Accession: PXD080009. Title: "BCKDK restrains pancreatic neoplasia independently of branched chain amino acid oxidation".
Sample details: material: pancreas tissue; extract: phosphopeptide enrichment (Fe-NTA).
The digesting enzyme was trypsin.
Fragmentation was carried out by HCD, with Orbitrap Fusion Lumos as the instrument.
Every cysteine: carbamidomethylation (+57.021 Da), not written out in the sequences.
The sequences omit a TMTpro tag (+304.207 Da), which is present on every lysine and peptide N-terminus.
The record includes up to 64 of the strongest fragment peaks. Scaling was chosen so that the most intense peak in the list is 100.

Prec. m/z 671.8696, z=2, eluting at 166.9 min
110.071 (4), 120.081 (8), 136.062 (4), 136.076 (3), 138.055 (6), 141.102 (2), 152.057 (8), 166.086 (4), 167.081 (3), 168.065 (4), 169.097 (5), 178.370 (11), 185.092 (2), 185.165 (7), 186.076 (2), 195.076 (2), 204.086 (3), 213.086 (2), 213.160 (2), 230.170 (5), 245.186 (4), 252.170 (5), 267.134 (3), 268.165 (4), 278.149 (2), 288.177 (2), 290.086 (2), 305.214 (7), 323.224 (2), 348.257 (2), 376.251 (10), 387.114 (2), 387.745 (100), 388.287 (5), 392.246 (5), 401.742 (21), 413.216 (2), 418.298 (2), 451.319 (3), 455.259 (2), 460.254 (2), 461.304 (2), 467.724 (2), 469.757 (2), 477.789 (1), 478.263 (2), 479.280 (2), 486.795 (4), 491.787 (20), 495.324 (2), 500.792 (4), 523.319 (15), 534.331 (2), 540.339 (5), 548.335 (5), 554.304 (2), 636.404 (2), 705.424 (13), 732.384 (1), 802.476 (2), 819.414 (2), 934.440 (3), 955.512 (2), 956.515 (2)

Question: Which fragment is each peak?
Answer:
  245.186 y2 +LL
  540.339 y5 +PPT
  376.251 b1 +A
  523.319 b2 +F
  636.404 b3 +L
  705.424 b4-H3PO4
  802.476 b5-H3PO4
  348.257 a1
  495.324 a2
  120.081 imm(F)
  305.214 whole tag

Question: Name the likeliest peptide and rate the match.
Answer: AFLS[+79.9663]PPTLL (confidence 0.99)

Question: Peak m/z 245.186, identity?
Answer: m/z 245.186 represents y2, namely the last 2 residues (LL), charge 1+.

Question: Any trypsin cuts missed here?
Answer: Zero missed sites.